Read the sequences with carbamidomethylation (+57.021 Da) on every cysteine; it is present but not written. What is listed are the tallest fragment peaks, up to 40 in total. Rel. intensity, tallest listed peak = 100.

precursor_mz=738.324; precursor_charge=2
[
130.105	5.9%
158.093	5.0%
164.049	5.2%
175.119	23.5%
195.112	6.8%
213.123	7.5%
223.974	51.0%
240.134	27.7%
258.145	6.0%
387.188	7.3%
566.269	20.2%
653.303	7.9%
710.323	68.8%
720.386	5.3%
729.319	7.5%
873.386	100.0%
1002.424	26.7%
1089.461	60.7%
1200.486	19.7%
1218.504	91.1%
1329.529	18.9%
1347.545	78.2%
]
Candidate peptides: unidentified

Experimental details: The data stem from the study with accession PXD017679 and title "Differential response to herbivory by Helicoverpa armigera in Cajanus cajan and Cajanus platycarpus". Sample source (organism): Cajanus cajan. Recorded for this sample: material: leaf. Proteins were digested with trypsin. Which instrument? Q Exactive HF.